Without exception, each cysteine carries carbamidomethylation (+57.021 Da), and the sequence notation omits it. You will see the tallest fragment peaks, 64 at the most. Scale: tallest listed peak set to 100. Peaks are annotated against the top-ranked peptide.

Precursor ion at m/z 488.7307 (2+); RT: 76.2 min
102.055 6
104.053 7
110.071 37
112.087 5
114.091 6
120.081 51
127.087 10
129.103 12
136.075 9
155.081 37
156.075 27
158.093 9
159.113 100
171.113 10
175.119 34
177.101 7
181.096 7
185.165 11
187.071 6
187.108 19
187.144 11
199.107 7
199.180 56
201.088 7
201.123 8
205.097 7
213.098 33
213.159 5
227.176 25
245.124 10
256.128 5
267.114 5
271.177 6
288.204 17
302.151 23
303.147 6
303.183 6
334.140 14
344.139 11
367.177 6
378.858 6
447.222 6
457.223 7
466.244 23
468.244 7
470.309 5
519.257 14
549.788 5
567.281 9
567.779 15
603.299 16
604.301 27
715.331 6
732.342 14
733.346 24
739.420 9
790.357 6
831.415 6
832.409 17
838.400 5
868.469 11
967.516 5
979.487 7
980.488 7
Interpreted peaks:
ion	m/z
y1 +H	156.075
y2 +G	213.098
y3 +M	344.139
y4 +L	457.223
y7 +DAF	790.357
b2 +SV	187.108
a2	159.113
DAF internal	334.140
DAFL internal	447.222
imm. M	104.053
imm. H	110.071
imm. F	120.081
Peptide call: SVDAFLMGH
Match confidence: 0.90
Could also be: none in contention
Mass error: -1.6 ppm | Matched intensity: 34% | Backbone bonds with an ion: 5 of 8 | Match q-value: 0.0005 | Neutral mass: 975.447 Da | Order not shown by the fragments: S1-V2, D3-F5

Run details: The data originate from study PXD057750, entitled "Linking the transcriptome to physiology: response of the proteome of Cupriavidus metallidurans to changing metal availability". Biological source: Cupriavidus metallidurans CH34. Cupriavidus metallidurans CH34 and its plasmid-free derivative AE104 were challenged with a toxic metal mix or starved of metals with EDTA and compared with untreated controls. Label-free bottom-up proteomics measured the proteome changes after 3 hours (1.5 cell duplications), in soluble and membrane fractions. Experimental condition: medium: Tris-buffered mineral salt medium with sodium gluconate. The enzyme used for digestion was trypsin. Setup: Orbitrap Exploris 480, HCD.